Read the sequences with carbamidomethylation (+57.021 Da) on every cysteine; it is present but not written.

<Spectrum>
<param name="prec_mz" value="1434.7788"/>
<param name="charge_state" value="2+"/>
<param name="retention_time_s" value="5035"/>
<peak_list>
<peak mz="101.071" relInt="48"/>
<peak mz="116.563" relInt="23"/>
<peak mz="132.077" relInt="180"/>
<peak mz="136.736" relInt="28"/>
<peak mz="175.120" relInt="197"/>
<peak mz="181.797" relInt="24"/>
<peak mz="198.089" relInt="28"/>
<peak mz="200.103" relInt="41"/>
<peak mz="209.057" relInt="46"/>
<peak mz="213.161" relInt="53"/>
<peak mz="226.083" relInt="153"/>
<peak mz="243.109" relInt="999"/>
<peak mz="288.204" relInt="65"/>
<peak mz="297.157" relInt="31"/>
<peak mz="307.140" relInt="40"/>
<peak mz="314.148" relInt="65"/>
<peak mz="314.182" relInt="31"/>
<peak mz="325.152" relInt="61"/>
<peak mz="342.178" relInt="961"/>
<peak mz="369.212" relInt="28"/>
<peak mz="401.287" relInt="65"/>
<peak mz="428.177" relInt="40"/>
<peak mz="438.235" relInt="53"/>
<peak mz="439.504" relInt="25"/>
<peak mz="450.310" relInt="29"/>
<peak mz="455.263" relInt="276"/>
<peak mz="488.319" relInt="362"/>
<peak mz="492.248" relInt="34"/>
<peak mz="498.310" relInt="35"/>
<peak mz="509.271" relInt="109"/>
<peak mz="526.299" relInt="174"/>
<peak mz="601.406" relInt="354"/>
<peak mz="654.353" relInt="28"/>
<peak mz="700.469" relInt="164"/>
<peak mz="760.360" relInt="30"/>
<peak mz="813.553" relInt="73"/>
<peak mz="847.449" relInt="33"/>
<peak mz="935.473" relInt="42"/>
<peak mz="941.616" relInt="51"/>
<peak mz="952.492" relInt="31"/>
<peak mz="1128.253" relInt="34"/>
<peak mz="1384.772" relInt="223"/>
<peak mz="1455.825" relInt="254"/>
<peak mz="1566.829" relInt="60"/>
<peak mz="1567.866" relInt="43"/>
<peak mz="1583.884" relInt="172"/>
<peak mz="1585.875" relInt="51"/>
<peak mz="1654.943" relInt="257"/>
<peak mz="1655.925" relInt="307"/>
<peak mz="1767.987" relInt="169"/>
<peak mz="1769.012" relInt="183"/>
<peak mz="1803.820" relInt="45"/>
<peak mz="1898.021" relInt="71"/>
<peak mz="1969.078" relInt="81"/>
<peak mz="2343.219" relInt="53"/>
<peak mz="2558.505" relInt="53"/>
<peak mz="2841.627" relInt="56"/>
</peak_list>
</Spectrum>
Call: NQVLAQSGTAMLAQANNNTQLVLSLLR (very high)
Molecular formula: C121H210N38O40S | Calculated monoisotopic mass: 2867.5287 Da | Mass error: +5.0 ppm | Bond coverage: 18 of 26 | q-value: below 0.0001 | Source protein: Flagellin (flaB, A0A0B7GSK7) | Residues the ladder does not order: N1-Q2, S7-M11, N16-T19
Fragment ions: 175.120 -> y1; 288.204 -> y2; 401.287 -> y3; 488.319 -> y4; 601.406 -> y5; 700.469 -> y6; 813.553 -> y7; 941.616 -> y8; 1384.772 -> y12; 1455.825 -> y13; 1583.884 -> y14; 1654.943 -> y15; 1767.987 -> y16; 2343.219 -> y22; 243.109 -> b2; 342.178 -> b3; 455.263 -> b4; 526.299 -> b5; 654.353 -> b6; 1566.829 -> y14-17; 226.083 -> b2-17; 325.152 -> b3-17; 438.235 -> b4-17; 509.271 -> b5-17; 952.492 -> b10-18; 314.182 -> a3; 200.103 -> int. AQ; 213.161 -> int. VL; 314.148 -> int. QAN; 101.071 -> Imm-Q

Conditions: Sample details: material: cell pellet. Protease used: trypsin. The experiment used Q Exactive as its mass spectrometer.